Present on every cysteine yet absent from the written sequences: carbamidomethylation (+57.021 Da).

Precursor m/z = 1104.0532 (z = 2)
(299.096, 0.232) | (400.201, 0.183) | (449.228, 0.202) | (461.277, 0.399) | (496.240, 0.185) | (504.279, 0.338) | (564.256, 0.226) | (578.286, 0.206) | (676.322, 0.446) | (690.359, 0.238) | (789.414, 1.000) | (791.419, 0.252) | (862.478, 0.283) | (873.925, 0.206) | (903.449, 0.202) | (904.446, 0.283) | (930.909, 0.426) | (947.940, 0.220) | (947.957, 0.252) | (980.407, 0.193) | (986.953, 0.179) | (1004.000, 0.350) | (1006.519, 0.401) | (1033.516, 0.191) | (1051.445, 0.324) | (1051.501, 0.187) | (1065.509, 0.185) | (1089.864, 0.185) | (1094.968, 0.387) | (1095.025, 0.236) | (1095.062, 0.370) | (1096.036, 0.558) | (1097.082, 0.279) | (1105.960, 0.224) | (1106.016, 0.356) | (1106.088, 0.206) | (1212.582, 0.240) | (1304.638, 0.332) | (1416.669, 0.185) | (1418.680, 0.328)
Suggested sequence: LSIFDGGVNPSNGSASSISIER
How sure: high, 90%
Chemical formula: C93H151N27O35
Share of listed intensity explained: 42%
Bond coverage: 9 of 21
Peak assignments:
789.414  b8+
1006.519  y10+
461.277  b4+
1095.062  precursor-H2O++
1004.000  y20++
504.279  y4+
1304.638  y13+
1418.680  y14+
862.478  y8+
791.419  y7+
690.359  b7+
873.925  y18++
903.449  b9+
1416.669  b15+

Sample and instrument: organism=Adineta vaga. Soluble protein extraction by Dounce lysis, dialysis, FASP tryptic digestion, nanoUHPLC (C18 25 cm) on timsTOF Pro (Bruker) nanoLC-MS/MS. Sample details: material: whole animal soluble protein extract. Protein digestion was performed with trypsin. Mass spectrometer: timsTOF Pro.